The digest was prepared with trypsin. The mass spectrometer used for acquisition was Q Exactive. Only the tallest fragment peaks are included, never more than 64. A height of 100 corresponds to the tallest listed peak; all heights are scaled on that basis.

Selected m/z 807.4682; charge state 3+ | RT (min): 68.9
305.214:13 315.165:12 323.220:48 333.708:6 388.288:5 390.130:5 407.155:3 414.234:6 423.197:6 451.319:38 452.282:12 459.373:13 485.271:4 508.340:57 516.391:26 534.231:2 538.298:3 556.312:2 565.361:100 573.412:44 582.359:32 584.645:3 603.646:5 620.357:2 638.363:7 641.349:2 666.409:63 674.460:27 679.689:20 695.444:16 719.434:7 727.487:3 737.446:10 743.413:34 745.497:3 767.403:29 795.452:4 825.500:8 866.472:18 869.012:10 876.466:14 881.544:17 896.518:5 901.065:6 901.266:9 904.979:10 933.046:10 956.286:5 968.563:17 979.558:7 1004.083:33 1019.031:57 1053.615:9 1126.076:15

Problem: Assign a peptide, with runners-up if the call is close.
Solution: TAAAVAAQSGILDRTISVIMK(+304.21)
Probability: 99%
Also possible: none close

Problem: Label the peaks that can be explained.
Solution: 451.319 = y1 | 582.359 = y2 | 695.444 = y3 | 881.544 = y5 | 825.500 = y12++ | 869.012 = y13++ | 933.046 = y14++ | 968.563 = y15++ | 1004.083 = y16++ | 1053.615 = y17++ | 315.165 = b4 | 414.234 = b5 | 485.271 = b6 | 556.312 = b7 | 538.298 = b7-H2O | 305.214 = whole tag

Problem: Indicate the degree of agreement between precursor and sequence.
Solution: Error in ppm: +1.4 (calculated m/z 807.4670).

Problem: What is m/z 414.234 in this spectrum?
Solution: The ion b5 accounts for m/z 414.234: the first 5 residues (TAAAV), charge 1+.